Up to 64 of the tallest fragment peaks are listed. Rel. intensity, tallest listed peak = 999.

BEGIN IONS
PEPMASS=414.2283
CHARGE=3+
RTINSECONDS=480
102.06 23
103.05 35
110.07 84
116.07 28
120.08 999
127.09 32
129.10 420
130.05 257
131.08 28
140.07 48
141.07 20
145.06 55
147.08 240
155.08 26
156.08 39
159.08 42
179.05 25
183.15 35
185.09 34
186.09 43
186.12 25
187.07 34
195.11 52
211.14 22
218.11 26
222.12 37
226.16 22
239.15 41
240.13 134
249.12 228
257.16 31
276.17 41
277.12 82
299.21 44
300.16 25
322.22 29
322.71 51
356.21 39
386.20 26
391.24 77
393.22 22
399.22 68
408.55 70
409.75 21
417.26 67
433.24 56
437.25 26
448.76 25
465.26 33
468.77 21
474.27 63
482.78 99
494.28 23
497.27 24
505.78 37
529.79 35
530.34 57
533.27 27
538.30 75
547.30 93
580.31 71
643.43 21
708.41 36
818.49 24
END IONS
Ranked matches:
* FEKQKFKSAQ [0.99]
PTMs: none | Formula: C57H89N15O16 | Calculated mass: 1239.6612 Da | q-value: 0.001 | Taxon: Mus musculus | Neutral mass: 1239.663 Da
Peak identities: imm(E) = 102.06; imm(F) = 120.08; y1-NH3 = 130.05; int SA-CO = 131.08; int SA-H2O = 141.07; y1 = 147.08; int SA = 159.08; y2 = 218.11; a2 = 249.12; int KQ = 257.16; int KF = 276.17; b2 = 277.12; int EKQ = 386.20; prec-NH3³⁺ = 408.55; y4 = 433.24; b7²⁺ = 468.77; y8-NH3²⁺ = 474.27; y8²⁺ = 482.78; b4 = 533.27; y9-H2O²⁺ = 538.30; y9²⁺ = 547.30; y5 = 580.31; y6 = 708.41

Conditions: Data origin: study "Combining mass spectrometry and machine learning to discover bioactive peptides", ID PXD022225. The sample was obtained from Mus musculus. Sample conditions: material: liver; strain: C57BL/KS; genotype: Lepr db/+; health: lean control; time: age 15 weeks. The spectra come from peptides that were not subjected to protease digestion. For these spectra the fragmentation method was HCD.